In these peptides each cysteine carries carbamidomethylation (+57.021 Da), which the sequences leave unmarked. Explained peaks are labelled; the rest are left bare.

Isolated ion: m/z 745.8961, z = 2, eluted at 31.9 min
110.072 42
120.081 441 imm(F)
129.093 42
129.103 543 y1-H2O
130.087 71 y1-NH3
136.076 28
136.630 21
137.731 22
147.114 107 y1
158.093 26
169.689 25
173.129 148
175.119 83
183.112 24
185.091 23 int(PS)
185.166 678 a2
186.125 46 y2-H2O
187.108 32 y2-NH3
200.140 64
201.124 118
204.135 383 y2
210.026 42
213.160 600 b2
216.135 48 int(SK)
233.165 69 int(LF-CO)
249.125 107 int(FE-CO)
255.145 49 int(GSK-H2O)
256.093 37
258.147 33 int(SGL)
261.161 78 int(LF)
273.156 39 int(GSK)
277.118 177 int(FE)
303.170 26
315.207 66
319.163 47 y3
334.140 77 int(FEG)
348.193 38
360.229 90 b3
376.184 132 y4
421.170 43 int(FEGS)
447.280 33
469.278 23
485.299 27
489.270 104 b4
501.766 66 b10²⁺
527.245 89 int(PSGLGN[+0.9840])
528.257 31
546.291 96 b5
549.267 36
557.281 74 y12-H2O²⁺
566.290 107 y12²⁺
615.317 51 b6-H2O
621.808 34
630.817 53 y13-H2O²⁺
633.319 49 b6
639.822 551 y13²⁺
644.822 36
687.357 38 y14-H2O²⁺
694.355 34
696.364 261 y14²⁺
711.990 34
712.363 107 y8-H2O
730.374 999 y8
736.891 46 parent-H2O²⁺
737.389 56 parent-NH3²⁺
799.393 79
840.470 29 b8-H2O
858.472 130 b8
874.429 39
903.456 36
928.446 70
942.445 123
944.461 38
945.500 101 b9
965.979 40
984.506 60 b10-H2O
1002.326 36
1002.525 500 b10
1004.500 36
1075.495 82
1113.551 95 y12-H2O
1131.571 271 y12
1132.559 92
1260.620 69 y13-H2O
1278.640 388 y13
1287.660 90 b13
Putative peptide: VLFEGSKPSGLGN[+0.9840]GK
Certainty: 99%
Monoisotopic mass: 1489.7777 Da; Precursor mass error: -0.0 ppm; Explained intensity: 82%; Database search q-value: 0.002; Protein's organism: Gibberella zeae; Precursor neutral mass: 1489.778 Da

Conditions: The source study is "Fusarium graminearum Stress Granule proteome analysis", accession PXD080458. Species of origin: Fusarium graminearum. Sample details: extract: stress granule-enriched fraction. Digestion of the proteins employed trypsin. For these measurements the instrument was Q Exactive.